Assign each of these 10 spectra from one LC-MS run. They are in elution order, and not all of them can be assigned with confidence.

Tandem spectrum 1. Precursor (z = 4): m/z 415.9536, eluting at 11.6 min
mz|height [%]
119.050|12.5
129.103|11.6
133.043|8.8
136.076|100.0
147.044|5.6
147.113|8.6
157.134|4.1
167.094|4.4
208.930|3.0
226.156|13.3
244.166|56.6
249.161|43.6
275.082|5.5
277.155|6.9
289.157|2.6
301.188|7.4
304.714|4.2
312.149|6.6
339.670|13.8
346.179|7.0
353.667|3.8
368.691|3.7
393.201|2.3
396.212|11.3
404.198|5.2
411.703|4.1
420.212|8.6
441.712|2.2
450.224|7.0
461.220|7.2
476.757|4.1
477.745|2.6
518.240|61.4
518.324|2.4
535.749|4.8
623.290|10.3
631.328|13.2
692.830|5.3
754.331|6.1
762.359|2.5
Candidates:
1. YIADKH[+57.0215]NMLGGC[+57.0215]PK: low, 60%
2. YIADK[+57.0215]HNMLGGC[+57.0215]PK: very low, 10%
3. YIAD[+57.0215]KHNMLGGC[+57.0215]PK: very low, 5%
Positional isomers that this scan does not fully resolve.
Neutral mass: 1659.785 Da
Peaks accounted for for the leading candidate: imm Y = 136.08; y5 = 518.24; y2 = 244.17; a2 = 249.16; y2-H2O = 226.16; y6 = 631.33; y1-H2O = 129.10; imm C(cam) = 133.04; y1 = 147.11; y4 = 461.22; b7 2+ = 450.22; b2 = 277.16; int. GGC[+57.0215] = 275.08; y12 2+ = 692.83; y3 = 404.20; y9 2+ = 535.75; y7 = 762.36; b6 2+ = 393.20; b7-NH3 2+ = 441.71

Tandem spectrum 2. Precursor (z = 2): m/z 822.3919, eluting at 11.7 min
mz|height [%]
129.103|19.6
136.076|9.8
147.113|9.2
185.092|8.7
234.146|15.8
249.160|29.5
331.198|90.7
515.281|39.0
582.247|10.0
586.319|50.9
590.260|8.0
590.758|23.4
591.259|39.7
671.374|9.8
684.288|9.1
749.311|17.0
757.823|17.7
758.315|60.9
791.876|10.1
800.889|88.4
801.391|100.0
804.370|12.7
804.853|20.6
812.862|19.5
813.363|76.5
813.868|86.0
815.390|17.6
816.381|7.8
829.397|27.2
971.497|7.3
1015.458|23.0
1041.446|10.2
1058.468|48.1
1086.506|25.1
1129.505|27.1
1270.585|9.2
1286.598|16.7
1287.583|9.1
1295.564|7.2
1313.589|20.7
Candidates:
1. RK[+43.0058]WAEDGGDAPSPSK: very low, 35%
Neutral mass: 1642.769 Da
Peaks accounted for: y3 = 331.20; y6 = 586.32; b9 = 1058.47; y5 = 515.28; b6 = 829.40; b10 = 1129.51; b12 = 1313.59; y1-H2O = 129.10; y9 = 815.39; y2 = 234.15; b9-NH3 = 1041.45; y1 = 147.11

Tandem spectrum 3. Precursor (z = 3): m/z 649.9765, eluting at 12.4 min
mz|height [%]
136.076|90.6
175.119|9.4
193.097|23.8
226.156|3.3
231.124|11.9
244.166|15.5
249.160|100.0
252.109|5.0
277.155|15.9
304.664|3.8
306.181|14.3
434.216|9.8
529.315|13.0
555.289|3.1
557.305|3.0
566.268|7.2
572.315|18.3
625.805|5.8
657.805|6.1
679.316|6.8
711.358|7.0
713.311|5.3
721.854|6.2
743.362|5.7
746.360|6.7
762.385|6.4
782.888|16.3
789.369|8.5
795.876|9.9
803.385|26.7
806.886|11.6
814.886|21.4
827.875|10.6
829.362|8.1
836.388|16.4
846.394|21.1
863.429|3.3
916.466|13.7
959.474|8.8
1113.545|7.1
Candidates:
1. YIADKHNM[+15.9949]LGGC[+57.0215]PK[+43.0058]ER: high, 85%
Bonds covered: 8 of 15; Neutral mass: 1946.908 Da; Stretches of unproven order: Y1-I2, A3-D4, H6-M8, G11-C12, P13-E15
Peaks accounted for: a2 = 249.16; imm Y = 136.08; y7 = 846.39; y4 = 572.32; y14 2+ = 836.39; b2 = 277.16; y14-NH3 2+ = 827.88; y1 = 175.12; y8 = 959.47; y6 = 789.37; y7-NH3 = 829.36; y12-CH4SO 2+ = 711.36; y11 2+ = 679.32; y12 2+ = 743.36; int. HN = 252.11; y4-NH3 = 555.29

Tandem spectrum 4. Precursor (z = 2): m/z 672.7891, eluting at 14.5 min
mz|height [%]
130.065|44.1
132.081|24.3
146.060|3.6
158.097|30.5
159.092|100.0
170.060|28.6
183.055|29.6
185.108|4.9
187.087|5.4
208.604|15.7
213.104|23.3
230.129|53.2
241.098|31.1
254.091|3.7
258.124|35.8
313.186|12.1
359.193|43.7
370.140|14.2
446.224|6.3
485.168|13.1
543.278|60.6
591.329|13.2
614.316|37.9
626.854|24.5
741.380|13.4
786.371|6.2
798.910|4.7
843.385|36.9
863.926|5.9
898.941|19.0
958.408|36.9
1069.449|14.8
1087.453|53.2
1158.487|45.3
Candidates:
1. WAEDGGDAPSPS[+27.9949]K: high, 85%
2. WAEDGGDAPS[+27.9949]PSK: very low, 5%
Positional isomers that this scan does not fully resolve.
Bonds covered: 9 of 12; Neutral mass: 1343.564 Da; Stretches of unproven order: G6-D7, P11-K13
Peaks accounted for for the leading candidate: imm W = 159.09; y5 = 543.28; a2 = 230.13; y11 = 1087.45; y12 = 1158.49; y3 = 359.19; y6 = 614.32; y9 = 843.39; y10 = 958.41; b2 = 258.12; y11-H2O = 1069.45; y4 = 446.22; y8 = 786.37

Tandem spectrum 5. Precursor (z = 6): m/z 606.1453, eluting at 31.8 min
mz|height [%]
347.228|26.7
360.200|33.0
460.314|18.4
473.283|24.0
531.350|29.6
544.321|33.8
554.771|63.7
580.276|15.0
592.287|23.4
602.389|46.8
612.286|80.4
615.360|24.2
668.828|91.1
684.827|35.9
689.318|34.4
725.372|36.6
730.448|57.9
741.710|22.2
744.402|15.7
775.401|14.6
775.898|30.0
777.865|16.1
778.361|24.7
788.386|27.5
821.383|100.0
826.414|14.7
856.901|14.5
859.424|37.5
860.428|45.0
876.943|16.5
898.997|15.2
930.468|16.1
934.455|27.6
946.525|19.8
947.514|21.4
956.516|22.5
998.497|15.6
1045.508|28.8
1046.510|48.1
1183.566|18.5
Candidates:
1. ATATSTTASPLRDGFGGQDGGELRPLQSEGAAALVTK selected as M+1: low, 60%
Neutral mass: 3630.828 Da (M+1 peak)
Peaks accounted for: y8 = 730.45; y6 = 602.39; b18 2+ = 860.43; y5 = 531.35; y3 = 347.23; y19 2+ = 956.52; y19-H2O 2+ = 947.51; y10 = 946.53; y4 = 460.31; y18 2+ = 899.00

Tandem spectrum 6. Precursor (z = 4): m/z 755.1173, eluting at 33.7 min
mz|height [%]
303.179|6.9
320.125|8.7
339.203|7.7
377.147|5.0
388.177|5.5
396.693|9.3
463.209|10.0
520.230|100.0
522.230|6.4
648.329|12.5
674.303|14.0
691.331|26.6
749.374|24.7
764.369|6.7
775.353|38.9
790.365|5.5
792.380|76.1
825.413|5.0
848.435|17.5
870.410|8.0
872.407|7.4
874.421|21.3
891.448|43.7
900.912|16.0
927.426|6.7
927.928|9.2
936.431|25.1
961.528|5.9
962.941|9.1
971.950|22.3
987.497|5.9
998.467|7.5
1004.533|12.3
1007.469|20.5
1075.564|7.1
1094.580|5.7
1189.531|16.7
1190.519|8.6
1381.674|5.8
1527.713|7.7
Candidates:
1. DGFGGQDGGELRPLQSEGAAALVTK[+43.0058]GC[+57.0215]QR: high, 90%
Bonds covered: 15 of 28; Neutral mass: 3016.440 Da; Stretches of unproven order: D1-F3, G5-R12, P13-Q15, S16-E17, Q28-R29
Peaks accounted for: y4 = 520.23; y6 = 792.38; y7 = 891.45; y6-NH3 = 775.35; y5 = 691.33; b19 2+ = 936.43; b20 2+ = 971.95; y7-NH3 = 874.42; b21 2+ = 1007.47; b12 = 1189.53; b18 2+ = 900.91; y5-NH3 = 674.30; y8 = 1004.53; y3 = 463.21; y6 2+ = 396.69; b19-H2O 2+ isotope = 927.93; b20-H2O 2+ = 962.94; b3 = 320.13; b15 = 1527.71; int. PLQ = 339.20; b21-H2O 2+ = 998.47; b17 2+ = 872.41; y9 = 1075.56; y2 = 303.18; b19-H2O 2+ = 927.43; b15 2+ = 764.37; y8-NH3 = 987.50; y6-NH3 2+ = 388.18; b4 = 377.15

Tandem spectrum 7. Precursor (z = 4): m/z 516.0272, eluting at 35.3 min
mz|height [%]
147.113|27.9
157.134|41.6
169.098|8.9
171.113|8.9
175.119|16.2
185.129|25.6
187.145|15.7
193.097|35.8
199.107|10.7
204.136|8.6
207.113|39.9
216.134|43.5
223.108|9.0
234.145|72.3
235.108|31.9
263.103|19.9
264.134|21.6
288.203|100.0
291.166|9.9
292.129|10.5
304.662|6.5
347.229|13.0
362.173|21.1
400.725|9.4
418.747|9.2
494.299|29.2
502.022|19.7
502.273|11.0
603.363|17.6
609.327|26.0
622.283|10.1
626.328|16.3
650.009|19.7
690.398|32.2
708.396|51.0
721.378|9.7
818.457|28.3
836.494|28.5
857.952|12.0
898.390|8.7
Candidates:
1. IAYSK[+57.0215]DFETLKVDFLSK: low, 40%
2. [+57.0215]-IAYSKDFETLKVDFLSK: very low, 25%
3. IAYSKD[+57.0215]FETLKVDFLSK: very low, 5%
Positional isomers that this scan does not fully resolve.
Neutral mass: 2060.080 Da
Peaks accounted for for the leading candidate: y2 = 234.15; y6 = 708.40; y2-H2O = 216.13; a2 = 157.13; int. AY-CO = 207.11; int. AY = 235.11; y4 = 494.30; y7 = 836.49; y1 = 147.11; y5 = 609.33; b2 = 185.13; int. VDF = 362.17; int. DF = 263.10; y16 3+ = 650.01; y15 3+ = 626.33; y3 = 347.23; y12 2+ = 721.38; y7 2+ = 418.75

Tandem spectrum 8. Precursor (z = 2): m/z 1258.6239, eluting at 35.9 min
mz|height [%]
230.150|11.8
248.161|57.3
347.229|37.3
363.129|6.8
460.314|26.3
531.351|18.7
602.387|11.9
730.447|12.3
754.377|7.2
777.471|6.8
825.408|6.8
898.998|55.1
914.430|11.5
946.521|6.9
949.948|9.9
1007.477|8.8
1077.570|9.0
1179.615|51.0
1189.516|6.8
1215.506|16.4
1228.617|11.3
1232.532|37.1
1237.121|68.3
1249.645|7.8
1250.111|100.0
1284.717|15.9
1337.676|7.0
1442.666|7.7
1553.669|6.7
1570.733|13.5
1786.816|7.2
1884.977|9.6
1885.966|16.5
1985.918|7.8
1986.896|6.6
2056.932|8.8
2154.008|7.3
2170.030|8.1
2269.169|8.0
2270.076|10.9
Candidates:
1. [+43.0058]-DGFGGQDGGELRPLQSEGAAALVTK: moderate, 75%
Neutral mass: 2515.233 Da
Peaks accounted for: precursor-NH3 2+ = 1250.11; y2 = 248.16; y18 2+ = 899.00; y24 2+ = 1179.62; y3 = 347.23; b12 = 1232.53; y4 = 460.31; y5 = 531.35; b12-NH3 = 1215.51; y13 = 1284.72; b15 = 1570.73; y8 = 730.45; y6 = 602.39; y2-H2O = 230.15; y22 2+ = 1077.57; b21 = 2056.93; b22 = 2170.03; b14 = 1442.67; b17 = 1786.82; y10 = 946.52; b3 = 363.13

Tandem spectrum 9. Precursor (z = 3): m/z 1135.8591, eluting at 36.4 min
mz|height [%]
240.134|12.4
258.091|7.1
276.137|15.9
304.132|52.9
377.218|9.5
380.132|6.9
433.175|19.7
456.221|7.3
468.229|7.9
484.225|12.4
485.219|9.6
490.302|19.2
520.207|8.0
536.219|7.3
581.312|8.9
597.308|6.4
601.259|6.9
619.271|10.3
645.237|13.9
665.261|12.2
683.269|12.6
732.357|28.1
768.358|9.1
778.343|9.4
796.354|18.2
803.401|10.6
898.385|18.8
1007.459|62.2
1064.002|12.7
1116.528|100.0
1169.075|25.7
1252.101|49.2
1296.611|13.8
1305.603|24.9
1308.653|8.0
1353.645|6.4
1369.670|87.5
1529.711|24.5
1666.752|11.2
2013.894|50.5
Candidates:
1. M[+15.9949]GVESYLP[+15.9949]C[+57.0215]PLLPSYHC[+57.0215]PGVPSEASAGSGTPR: very low, 35%
Neutral mass: 3404.555 Da
Peaks accounted for: y12 = 1116.53; y15 = 1369.67; y20 2+ = 1007.46; b3 = 304.13; y20 = 2013.89; y8 = 732.36; y23 2+ = 1169.08; y25 2+ = 1305.60; y16 = 1529.71; b4 = 433.18; b7 = 796.35; a3 = 276.14; y25-H2O 2+ = 1296.61; y21 2+ = 1064.00; b6 = 683.27; b3-CH4SO = 240.13; int. LP[+15.9949]C[+57.0215]P = 484.23; b6-H2O = 665.26; y17 = 1666.75; y9 = 803.40; b6-CH4SO = 619.27; b7-H2O = 778.34; a7 = 768.36; b5 = 520.21; int. C[+57.0215]P = 258.09; int. P[+15.9949]C[+57.0215]PLL = 597.31; y26-NH3 2+ = 1353.65

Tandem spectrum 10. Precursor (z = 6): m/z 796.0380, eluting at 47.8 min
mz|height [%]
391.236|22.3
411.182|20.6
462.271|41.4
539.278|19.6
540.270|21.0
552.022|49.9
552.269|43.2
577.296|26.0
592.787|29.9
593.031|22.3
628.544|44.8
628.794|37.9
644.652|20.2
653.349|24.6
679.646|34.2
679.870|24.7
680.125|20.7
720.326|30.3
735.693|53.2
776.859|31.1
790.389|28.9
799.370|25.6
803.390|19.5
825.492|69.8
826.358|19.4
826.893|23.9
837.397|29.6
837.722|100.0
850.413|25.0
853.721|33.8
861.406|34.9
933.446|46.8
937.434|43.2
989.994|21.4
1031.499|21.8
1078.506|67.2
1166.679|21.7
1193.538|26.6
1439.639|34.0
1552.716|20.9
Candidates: unidentified
Neutral mass: 4770.184 Da

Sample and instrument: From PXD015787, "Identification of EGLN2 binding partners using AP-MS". Source species: Homo sapiens. The study seeks substrates of the prolyl hydroxylase EglN2 in triple negative breast cancer by trapping enzyme-substrate complexes with DMOG (plus hypoxia) treatment. GST-control or GST-EglN2 pull-downs from HIF-1α-depleted breast cancer cells, under normoxia or hypoxia + DMOG, were analysed by LC-MS/MS to find binding partners. GST pull-down from cell lysates; proteins reduced, alkylated and trypsin-digested overnight; peptides desalted and analysed by nanoLC-MS/MS on Easy nLC 1000 coupled to Q Exactive HF. The sample: material: cell lysate GST pull-down; extract: GST affinity purification, tryptic peptides. Proteins were cut into peptides with trypsin. Method used for fragmentation: HCD.